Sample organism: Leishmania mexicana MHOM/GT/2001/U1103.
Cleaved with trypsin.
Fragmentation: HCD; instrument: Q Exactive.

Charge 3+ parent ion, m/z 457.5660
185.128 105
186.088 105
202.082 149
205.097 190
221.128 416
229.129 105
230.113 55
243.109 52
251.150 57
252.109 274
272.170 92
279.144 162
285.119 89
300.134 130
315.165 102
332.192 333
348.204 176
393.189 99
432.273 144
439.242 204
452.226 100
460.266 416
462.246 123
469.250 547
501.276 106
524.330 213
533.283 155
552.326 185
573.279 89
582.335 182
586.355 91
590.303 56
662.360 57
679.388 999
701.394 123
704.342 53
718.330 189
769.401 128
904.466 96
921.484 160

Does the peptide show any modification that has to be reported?
No, none to report.

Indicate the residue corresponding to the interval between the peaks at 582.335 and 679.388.
The difference is 97.053, which corresponds to proline (P), residue mass 97.053.

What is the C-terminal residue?
Lysine (K).

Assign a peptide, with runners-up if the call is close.
NSTFGGQPLHNAK, high

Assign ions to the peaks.
202.082 b2
243.109 int(GGQ)
285.119 b3-H2O
315.165 y3-NH3
332.192 y3
348.204 int(PLH)
452.226 y4-NH3
462.246 int(PLHN)
469.250 y4
533.283 int(PLHNA)
582.335 y5
662.360 y6-NH3
679.388 y6
904.466 y9-NH3
921.484 y9

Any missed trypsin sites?
No, none.

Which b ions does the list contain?
b2.